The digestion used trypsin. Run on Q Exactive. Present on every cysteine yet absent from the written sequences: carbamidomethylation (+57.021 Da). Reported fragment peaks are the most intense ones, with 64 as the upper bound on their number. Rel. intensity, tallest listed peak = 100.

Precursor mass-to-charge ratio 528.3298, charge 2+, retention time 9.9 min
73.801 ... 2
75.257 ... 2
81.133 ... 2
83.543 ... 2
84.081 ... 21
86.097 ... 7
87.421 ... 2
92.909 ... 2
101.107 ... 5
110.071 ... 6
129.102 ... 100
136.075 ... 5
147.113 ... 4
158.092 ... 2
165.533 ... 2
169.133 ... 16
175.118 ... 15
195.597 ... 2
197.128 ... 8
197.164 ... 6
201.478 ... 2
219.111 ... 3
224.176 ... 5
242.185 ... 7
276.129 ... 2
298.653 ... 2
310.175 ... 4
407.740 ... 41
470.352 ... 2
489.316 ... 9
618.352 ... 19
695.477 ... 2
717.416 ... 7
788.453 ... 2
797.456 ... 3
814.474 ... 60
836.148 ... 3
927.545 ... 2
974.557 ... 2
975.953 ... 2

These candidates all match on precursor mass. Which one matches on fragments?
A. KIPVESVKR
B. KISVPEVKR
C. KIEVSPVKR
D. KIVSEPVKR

The answer is A.

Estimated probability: 0.99
Fragment assignments: K-17 immonium = 84.08; L/I immonium = 86.10; a1 = 101.11; y1-17 = 158.09; internal PV-28 = 169.13; y1 = 175.12; internal PV = 197.13; b2-18 = 224.18; b2 = 242.19; y7^2 = 407.74; y4 = 489.32; y5 = 618.35; y6 = 717.42; y7 = 814.47